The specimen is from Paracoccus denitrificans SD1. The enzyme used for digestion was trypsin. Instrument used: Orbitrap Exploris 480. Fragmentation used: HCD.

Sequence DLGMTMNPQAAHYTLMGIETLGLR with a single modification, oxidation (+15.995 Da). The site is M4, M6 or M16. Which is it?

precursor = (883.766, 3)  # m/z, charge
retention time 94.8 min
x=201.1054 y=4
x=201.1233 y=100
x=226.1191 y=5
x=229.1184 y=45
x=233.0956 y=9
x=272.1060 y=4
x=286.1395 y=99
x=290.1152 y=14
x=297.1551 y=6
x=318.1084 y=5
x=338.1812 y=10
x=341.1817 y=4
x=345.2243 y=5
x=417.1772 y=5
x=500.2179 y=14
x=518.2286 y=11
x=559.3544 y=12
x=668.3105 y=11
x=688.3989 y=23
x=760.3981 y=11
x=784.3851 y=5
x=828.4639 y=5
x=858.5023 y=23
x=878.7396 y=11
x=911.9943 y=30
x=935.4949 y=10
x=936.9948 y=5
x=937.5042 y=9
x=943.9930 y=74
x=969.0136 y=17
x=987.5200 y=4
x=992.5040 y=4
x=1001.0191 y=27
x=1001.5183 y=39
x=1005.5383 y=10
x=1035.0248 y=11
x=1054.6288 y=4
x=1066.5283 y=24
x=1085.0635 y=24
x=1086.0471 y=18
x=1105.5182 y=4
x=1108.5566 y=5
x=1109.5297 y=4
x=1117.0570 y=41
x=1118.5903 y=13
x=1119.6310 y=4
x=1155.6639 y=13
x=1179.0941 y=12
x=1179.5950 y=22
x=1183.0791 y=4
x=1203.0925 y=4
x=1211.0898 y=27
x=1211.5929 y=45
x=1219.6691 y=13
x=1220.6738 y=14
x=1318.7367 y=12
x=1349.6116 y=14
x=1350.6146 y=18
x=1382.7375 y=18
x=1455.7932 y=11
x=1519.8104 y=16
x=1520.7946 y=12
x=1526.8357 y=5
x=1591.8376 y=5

Assigned site M16: DLGMTMNPQAAHYTLM(ox)GIETLGLR. Take y17^2 at 943.9930, y18^2 at 1001.0191 and y12 at 1382.7375: this evidence fits M16 and not M6. Compatible with y17^2 at 943.9930, y18^2 at 1001.0191 and y20^2 at 1117.0570: M16. Not compatible: M4.

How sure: 99%
Annotated peaks: a2 201.1233; b3 286.1395; y17^2 943.9930; b2 229.1184; y22^2 M+1 1211.5929; y20^2 1117.0570; y18^2 M+1 1001.5183; y17-CH4SO^2 911.9943; y22^2 1211.0898; y18^2 1001.0191; y20-CH4SO^2 1085.0635; y19^2 1066.5283; y6 688.3989; y8 858.5023; y22-CH4SO^2 M+1 1179.5950; y12 1382.7375; y18-CH4SO^2 969.0136; int GMT 290.1152; y11 M+1 1220.6738; b5-H2O 500.2179; y11 1219.6691; y22-CH4SO^2 1179.0941; y12-CH4SO 1318.7367; y5 559.3544; b5 518.2286; int PQAAHY 668.3105; y13-CH4SO 1455.7932; y13^2 760.3981; y9 1005.5383; int MT 233.0956; int PQA 297.1551; y14-CH4SO 1526.8357; int PQ 226.1191; y3 345.2243; b4 417.1772; int GMT-H2O 272.1060; y9-H2O 987.5200; y10-CH4SO 1054.6288; y18-NH3^2 992.5040